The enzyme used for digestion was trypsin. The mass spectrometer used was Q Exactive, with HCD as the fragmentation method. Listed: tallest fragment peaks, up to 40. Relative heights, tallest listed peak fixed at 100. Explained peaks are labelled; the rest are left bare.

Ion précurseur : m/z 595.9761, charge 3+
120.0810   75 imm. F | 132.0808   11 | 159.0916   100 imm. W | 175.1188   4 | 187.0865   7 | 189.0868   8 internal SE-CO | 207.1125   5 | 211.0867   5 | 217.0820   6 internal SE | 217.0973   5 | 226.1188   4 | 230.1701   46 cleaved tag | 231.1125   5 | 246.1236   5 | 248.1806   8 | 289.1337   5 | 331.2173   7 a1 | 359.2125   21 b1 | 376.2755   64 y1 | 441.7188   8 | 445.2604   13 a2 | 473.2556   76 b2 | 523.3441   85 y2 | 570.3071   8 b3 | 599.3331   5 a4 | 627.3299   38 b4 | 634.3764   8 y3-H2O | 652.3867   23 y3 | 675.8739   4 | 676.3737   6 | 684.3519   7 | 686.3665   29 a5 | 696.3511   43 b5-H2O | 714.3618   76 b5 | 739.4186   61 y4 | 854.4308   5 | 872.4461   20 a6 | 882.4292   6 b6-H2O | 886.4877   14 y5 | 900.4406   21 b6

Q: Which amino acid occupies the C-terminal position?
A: Lysine, K.

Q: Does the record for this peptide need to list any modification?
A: Yes, a TMT 6/10/11-plex tag on the N-terminus and a TMT 6/10/11-plex tag on K11.

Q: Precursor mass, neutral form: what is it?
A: Using (m/z − 1.00728) × 3, the mass is 1784.906 Da.

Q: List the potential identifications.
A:
- [+229.1629]-ENPGSWFSEFK[+229.1629], firm

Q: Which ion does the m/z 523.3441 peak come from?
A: m/z 523.3441 = y2; the last 2 residues (FK), charge 1+.

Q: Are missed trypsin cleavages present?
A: No, none.

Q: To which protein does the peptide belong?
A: Collagen alpha-1(V) chain (COL5A1, P20908), residues 1698 to 1708.